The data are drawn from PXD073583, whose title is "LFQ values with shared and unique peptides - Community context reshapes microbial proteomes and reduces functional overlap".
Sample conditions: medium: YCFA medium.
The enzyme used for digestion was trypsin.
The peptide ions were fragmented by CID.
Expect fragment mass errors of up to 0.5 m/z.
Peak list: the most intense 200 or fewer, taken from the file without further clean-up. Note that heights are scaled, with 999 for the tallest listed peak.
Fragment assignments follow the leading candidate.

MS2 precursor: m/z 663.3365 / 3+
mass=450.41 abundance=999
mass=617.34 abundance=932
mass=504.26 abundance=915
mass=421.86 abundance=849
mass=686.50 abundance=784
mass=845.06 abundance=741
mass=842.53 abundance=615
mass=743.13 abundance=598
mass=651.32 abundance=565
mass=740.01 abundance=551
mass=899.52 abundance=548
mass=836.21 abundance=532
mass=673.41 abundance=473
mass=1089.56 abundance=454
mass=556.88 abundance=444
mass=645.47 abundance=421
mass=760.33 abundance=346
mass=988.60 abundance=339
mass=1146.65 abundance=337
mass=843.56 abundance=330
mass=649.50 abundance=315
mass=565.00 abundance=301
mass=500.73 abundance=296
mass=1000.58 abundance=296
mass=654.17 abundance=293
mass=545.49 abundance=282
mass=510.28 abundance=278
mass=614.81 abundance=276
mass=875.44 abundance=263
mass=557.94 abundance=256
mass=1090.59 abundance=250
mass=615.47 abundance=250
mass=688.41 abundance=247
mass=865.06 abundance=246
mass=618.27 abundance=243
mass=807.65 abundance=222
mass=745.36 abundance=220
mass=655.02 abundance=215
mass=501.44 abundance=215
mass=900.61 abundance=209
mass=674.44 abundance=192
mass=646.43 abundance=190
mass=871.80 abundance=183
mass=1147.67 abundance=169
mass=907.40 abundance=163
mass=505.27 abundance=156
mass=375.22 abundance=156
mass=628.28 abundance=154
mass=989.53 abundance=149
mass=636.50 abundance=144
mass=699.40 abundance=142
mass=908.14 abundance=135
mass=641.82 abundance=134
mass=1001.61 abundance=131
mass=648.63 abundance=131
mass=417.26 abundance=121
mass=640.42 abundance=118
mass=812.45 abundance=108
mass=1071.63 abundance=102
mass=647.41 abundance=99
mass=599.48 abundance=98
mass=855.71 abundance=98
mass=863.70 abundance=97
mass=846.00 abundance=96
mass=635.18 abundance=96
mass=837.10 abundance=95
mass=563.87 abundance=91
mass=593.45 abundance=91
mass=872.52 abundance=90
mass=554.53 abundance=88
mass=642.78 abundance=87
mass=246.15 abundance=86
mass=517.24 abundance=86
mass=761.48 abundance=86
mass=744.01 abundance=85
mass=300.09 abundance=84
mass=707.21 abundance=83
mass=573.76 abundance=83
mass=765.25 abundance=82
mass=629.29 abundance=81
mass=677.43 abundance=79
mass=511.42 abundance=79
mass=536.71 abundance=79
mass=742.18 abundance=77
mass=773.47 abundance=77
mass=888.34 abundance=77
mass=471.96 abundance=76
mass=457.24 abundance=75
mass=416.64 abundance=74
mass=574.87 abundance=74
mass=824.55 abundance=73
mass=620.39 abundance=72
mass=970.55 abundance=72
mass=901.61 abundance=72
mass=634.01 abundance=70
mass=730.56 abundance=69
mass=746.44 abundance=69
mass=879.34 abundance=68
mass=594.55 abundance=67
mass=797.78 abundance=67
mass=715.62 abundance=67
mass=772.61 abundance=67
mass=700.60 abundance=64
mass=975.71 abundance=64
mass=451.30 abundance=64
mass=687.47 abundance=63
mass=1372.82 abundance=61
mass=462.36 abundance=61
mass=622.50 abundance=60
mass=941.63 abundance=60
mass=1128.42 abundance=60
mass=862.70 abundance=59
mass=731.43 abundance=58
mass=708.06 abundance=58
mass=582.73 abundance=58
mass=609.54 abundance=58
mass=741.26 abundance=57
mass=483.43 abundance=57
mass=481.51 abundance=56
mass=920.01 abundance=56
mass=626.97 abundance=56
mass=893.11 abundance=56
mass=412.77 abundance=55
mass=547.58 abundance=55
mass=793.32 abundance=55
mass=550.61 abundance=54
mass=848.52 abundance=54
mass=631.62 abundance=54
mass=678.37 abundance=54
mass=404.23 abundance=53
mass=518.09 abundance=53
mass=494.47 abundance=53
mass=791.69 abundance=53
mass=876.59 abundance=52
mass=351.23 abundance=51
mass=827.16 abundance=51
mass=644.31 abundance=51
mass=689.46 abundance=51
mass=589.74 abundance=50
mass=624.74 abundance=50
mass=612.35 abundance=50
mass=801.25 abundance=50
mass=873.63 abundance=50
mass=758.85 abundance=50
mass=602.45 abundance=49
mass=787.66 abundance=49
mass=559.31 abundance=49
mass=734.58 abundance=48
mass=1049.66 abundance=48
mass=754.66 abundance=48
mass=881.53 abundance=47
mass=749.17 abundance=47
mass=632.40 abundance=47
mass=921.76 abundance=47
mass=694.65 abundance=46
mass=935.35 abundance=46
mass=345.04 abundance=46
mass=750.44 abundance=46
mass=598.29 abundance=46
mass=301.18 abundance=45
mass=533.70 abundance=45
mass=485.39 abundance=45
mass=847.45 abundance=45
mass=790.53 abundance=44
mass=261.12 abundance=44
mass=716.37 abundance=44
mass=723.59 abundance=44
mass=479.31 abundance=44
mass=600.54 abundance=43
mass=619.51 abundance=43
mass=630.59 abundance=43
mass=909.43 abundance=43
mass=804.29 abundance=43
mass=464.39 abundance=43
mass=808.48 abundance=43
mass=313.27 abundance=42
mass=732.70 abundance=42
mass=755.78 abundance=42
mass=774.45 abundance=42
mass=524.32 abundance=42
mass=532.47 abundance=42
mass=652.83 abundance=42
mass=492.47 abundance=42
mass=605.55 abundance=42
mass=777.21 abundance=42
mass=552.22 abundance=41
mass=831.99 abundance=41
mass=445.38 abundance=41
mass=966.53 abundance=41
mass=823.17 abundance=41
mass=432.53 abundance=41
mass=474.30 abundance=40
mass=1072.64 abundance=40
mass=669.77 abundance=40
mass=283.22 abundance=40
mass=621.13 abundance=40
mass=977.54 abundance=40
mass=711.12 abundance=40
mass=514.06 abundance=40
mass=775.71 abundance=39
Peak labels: 246.15 is y(2)+; 375.22 is y(3)+; 421.86 is y(8)++; 450.41 is y(9)++; 500.73 is y(10)++; 504.26 is y(4)+; 505.27 is y(4)+ 13C; 510.28 is b(5)+; 511.42 is b(5)+ 13C; 545.49 is b(10)++; 565.00 is b(11)-H2O++; 573.76 is b(11)++; 614.81 is y(12)++; 617.34 is y(5)+; 618.27 is y(5)+ 13C; 651.32 is b(13)++; 673.41 is b(6)+; 674.44 is b(6)+ 13C; 686.50 is b(14)++; 688.41 is y(6)+; 689.46 is y(6)+ 13C; 740.01 is y(14)++; 743.13 is b(15)++; 745.36 is y(7)+; 746.44 is y(7)+ 13C; 760.33 is b(7)+; 761.48 is b(7)+ 13C; 807.65 is b(16)++; 842.53 is y(8)+; 843.56 is y(8)+ 13C; 845.06 is y(16)++; 875.44 is b(8)+; 876.59 is b(8)+ 13C; 899.52 is y(9)+; 900.61 is y(9)+ 13C; 988.60 is b(9)+; 989.53 is b(9)+ 13C; 1000.58 is y(10)+; 1001.61 is y(10)+ 13C; 1071.63 is b(10)-H2O+; 1072.64 is b(10)-H2O+ 13C; 1089.56 is b(10)+; 1090.59 is b(10)+ 13C; 1146.65 is b(11)+; 1147.67 is b(11)+ 13C
Call: LGEPLYSDITGPGALEEAR - very high
Molecular formula: C87H138N22O31
Precursor error: -1.1 ppm
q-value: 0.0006
Organism: Butyrivibrio fibrisolvens
Measured neutral mass: 1986.988 Da
Residues the ladder does not order: L1-E3, P4-L5, A18-R19